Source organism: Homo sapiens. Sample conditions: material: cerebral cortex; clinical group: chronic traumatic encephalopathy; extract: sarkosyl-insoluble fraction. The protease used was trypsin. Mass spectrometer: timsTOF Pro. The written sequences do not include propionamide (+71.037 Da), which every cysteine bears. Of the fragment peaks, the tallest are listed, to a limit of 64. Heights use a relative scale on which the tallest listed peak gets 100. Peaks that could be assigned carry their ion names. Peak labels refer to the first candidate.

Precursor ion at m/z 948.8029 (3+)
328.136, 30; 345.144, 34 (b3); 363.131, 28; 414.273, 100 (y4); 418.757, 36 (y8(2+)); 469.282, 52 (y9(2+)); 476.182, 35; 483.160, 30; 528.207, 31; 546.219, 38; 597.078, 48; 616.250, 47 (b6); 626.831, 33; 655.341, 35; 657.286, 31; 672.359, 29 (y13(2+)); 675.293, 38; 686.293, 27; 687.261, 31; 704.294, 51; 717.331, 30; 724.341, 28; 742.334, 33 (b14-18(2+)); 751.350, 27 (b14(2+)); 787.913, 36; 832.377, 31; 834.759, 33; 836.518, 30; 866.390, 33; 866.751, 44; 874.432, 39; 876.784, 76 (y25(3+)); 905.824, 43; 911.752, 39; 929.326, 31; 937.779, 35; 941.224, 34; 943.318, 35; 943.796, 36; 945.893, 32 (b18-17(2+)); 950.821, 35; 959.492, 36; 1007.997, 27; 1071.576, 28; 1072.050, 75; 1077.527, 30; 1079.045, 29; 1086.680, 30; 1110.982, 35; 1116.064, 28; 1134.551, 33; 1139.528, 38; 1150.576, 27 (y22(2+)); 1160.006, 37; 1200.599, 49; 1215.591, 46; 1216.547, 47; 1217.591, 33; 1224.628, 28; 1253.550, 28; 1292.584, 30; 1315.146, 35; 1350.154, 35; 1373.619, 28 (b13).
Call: TDQAEASKPTWGTQGDFSTTHALPAVK
Posterior probability: 0.65
Other contenders: none close